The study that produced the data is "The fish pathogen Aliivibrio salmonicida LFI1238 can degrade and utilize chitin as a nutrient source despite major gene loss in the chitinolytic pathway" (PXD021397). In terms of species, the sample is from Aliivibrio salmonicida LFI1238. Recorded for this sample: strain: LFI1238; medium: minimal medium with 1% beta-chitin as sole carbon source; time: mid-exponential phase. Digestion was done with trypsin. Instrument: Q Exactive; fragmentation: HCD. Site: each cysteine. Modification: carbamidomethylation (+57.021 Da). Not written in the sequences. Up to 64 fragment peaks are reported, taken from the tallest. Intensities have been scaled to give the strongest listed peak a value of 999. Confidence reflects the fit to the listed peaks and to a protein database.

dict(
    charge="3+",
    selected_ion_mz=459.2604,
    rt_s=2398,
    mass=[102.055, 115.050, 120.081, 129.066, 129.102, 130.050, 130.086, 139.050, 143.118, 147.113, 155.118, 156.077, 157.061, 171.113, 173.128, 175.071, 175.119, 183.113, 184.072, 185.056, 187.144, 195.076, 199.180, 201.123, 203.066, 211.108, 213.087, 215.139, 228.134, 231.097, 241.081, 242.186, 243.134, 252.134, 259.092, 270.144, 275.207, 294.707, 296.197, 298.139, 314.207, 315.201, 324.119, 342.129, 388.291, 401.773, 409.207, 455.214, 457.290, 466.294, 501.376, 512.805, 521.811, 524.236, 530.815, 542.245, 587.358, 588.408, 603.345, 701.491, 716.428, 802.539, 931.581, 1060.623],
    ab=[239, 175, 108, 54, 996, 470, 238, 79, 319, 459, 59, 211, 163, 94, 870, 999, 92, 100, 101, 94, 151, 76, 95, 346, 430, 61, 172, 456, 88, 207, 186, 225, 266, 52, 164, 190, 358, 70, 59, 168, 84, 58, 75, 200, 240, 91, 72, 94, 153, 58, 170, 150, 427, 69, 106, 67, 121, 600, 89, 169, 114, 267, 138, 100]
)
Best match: DSIEETLSLLKK
Match probability: 99%
Calculated monoisotopic mass: 1374.7606 Da; Matched intensity: 74%; From protein: TatD related DNase (VSAL_I3003, B6EHB1); Residues: 143-154; Order taken from the database: D1-S2
Peak assignments: 175.071 a_2, 129.102 y_1-H2O, 173.128 SI-CO internal, 588.408 y_5, 147.113 y_1, 215.139 TL internal, 203.066 b_2, 521.811 y_9-H2O++, 275.207 y_2, 201.123 SI internal, 802.539 y_7, 243.134 IE internal, 388.291 y_3, 102.055 imm E, 130.086 y_1-NH3, 242.186 LK internal, 231.097 ET internal, 241.081 EE-H2O internal, 213.087 ET-H2O internal, 501.376 y_4, 701.491 y_6, 298.139 b_3-H2O, 259.092 EE internal, 457.290 y_8-H2O++, 187.144 TL-CO internal, 931.581 y_8, 587.358 y_10++, 530.815 y_9++, 183.113 SI-H2O internal, 1060.623 y_9, 185.056 b_2-H2O, 401.773 y_7++, 314.207 LSL internal, 294.707 y_5++, 296.197 LSL-H2O internal, 466.294 y_8++